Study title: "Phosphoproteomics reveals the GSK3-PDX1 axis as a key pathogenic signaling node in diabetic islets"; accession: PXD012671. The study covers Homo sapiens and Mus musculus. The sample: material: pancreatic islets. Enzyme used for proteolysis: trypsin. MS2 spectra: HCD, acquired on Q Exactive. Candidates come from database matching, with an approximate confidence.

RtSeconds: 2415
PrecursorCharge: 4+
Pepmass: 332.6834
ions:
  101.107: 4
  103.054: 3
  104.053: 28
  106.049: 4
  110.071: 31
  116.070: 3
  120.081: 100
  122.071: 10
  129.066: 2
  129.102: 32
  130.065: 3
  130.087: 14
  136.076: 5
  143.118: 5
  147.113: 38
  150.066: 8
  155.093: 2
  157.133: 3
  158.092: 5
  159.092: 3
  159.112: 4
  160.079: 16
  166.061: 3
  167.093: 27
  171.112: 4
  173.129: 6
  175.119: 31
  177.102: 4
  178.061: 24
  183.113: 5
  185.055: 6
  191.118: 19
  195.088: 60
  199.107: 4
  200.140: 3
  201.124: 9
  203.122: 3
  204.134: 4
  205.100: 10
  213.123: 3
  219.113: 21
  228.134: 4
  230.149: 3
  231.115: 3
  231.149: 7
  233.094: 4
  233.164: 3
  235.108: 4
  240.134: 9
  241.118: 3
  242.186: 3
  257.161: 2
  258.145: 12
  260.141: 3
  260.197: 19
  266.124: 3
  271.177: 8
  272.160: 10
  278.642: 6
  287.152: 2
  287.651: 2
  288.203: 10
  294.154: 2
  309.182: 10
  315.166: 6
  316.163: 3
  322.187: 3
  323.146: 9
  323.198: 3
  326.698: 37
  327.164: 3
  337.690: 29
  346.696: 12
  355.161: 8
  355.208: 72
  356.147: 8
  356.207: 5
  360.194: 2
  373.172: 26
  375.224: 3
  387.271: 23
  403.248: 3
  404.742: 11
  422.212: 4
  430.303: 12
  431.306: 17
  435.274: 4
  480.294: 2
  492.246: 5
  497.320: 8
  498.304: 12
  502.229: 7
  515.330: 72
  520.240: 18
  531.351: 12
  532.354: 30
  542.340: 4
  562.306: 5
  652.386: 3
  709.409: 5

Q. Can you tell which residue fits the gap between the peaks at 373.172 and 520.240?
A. The observed gap, 147.068, agrees with the residue mass of phenylalanine (F), 147.068.

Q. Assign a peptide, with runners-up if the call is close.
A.
1) KEDFVGHQVLR, 0.99

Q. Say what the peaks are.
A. 101.107: a1, 110.071: immonium H, 120.081: immonium F, 158.092: y1-NH3, 167.093: int. GH-CO, 175.119: y1, 195.088: int. GH, 200.140: int. QV-CO, 228.134: int. QV, 230.149: a2, 240.134: b2-H2O, 241.118: b2-NH3, 258.145: b2, 266.124: int. HQ, 271.177: y2-NH3, 288.203: y2, 294.154: int. VGH, 323.146: int. GHQ, 326.698: y5 2+, 346.696: y6-NH3 2+, 355.161: b3-H2O, 355.208: y6 2+, 356.147: b3-NH3, 373.172: b3, 387.271: y3, 404.742: y7 2+, 422.212: int. VGHQ, 492.246: a4, 497.320: y4-H2O, 498.304: y4-NH3, 502.229: b4-H2O, 515.330: y4, 520.240: b4, 652.386: y5, 709.409: y6

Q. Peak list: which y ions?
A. y1, y2, y3, y4, y5, y6 and y7.

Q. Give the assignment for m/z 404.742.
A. You are looking at y7 2+ at m/z 404.742, which corresponds to the last 7 residues (VGHQVLR), charge 2+.